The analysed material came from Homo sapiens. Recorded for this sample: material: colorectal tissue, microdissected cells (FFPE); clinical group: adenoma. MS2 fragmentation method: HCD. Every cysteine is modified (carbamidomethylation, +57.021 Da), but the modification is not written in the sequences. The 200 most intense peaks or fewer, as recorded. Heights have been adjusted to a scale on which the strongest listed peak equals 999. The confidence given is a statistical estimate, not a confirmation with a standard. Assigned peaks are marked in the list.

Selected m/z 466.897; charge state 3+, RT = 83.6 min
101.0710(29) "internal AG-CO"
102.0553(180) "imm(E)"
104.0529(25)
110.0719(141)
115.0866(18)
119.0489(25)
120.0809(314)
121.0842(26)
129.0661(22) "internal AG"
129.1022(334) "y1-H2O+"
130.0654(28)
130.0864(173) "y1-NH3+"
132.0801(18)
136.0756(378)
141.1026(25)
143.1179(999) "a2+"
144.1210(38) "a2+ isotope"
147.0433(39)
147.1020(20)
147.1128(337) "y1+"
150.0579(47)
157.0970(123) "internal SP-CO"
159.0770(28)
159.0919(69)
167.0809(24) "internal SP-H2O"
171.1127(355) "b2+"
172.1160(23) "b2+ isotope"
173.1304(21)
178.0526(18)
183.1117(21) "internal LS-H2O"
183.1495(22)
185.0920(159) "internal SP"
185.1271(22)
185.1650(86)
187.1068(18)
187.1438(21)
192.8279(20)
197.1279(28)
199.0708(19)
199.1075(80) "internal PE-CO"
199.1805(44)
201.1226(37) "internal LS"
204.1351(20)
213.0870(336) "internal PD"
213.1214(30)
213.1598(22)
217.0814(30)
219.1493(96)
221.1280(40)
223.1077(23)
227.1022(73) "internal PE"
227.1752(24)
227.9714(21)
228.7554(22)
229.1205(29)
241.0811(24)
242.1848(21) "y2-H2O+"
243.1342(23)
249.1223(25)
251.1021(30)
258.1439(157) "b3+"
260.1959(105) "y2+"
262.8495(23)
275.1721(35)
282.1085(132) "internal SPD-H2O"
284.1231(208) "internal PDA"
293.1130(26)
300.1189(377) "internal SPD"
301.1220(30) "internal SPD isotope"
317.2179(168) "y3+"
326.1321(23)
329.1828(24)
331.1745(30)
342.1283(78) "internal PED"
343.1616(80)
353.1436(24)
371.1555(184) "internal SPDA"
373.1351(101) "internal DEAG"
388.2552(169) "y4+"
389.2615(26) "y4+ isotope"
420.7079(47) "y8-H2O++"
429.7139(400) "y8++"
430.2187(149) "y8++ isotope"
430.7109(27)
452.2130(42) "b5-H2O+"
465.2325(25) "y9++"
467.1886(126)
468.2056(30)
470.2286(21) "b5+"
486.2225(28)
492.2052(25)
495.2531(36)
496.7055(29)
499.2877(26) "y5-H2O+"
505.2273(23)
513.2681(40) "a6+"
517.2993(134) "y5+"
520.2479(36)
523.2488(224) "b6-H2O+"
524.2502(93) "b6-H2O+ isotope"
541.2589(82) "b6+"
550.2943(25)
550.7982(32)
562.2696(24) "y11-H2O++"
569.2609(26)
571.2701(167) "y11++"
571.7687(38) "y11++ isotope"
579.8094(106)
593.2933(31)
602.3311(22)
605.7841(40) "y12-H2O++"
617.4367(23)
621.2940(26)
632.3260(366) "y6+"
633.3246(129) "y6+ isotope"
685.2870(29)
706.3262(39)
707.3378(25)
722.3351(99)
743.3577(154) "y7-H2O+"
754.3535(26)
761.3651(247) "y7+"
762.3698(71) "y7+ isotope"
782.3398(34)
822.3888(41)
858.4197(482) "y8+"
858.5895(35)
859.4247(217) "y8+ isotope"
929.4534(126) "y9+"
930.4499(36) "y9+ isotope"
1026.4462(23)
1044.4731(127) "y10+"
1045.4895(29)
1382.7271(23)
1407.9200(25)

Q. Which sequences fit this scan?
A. GLSPDAPEDEAGIK
Assignment confidence: 0.99
Also possible: nothing close